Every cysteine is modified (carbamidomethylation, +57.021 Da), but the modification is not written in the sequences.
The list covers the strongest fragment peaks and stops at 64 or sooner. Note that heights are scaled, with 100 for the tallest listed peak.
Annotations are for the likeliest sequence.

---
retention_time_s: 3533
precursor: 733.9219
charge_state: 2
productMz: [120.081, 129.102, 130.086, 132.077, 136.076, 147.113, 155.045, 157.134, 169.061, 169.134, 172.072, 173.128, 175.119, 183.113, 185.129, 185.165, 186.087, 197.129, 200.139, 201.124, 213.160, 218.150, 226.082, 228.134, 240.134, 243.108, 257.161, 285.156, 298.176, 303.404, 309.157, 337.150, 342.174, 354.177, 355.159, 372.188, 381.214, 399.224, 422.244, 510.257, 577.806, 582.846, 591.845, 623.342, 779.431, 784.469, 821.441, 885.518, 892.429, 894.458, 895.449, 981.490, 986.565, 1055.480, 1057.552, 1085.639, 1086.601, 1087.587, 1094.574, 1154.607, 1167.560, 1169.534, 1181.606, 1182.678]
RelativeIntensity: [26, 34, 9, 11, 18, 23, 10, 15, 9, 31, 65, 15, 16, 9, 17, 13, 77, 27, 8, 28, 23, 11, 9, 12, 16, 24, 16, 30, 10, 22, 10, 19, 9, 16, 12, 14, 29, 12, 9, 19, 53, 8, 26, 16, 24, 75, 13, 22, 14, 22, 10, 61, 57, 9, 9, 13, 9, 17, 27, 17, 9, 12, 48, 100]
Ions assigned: 169.06 = b_2-NH3 | 175.12 = y_1 | 186.09 = b_2 | 257.16 = a_3 | 285.16 = b_3 | 298.18 = PVT internal | 399.22 = PVTT internal | 582.85 = y_11-H2O²⁺ | 591.85 = y_11²⁺ | 784.47 = y_7 | 885.52 = y_8 | 986.57 = y_9 | 1085.64 = y_10 | 1182.68 = y_11
Proposed peptide: ANVPVTTPALTLNR (confident)
Formula: C64H111N19O20 | Calculated monoisotopic mass: 1465.8253 Da | Precursor error: +2.7 ppm | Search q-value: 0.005 | Stretches of unproven order: A1-N2, P8-N13

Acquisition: The protein sample was treated with trypsin for digestion. Precursor fragmentation: HCD.